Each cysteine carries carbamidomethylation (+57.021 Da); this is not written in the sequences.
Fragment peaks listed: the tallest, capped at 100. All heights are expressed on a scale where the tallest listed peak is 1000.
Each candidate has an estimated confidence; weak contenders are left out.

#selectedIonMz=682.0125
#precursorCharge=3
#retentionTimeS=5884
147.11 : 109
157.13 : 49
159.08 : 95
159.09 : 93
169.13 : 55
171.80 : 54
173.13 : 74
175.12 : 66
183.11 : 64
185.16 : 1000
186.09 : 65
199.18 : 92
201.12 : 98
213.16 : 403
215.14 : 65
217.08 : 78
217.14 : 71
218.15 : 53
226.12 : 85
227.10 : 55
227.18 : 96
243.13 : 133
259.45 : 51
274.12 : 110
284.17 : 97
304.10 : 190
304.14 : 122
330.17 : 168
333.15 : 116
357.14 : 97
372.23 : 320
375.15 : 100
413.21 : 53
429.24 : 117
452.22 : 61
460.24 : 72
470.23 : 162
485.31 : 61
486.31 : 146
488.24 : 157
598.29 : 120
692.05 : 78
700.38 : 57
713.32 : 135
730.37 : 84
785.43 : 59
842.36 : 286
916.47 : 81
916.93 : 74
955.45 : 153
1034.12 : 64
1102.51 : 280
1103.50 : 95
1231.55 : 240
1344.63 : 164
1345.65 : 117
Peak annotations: y1 (147.11), int. SA (159.08), int. LS-CO (173.13), int. LS-H2O (183.11), a2 (185.16), int. QG (186.09), int. LL-CO (199.18), int. LS (201.12), b2 (213.16), int. EL-CO (215.14), int. SE (217.08), int. LL (227.18), int. EL (243.13), y2 (284.17), int. SEL (330.17), int. SASE (375.15), y3 (413.21), y4-H2O (452.22), y4 (470.23), y5 (598.29), b7 (700.38), y6 (713.32), y7 (842.36), y8 (955.45), y9 (1102.51), y10 (1231.55), y11 (1344.63)
Candidate: VLSASELLEFLEDQGEHK, probability 99%
Elemental formula: C90H142N22O32
Monoisotopic mass: 2043.0161 Da
Bond coverage: 12 of 17
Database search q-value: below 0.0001
Protein's organism: Bos taurus
Neutral mass: 2043.016 Da
Residues the ladder does not order: V1-L2, S3-L7

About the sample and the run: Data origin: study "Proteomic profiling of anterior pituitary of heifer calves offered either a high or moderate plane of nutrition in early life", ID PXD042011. The biological material was derived from Bos taurus. Sample details: material: anterior pituitary; time: 21 weeks of age. Digestion was done with trypsin. Fragmentation: HCD; instrument: Q Exactive HF.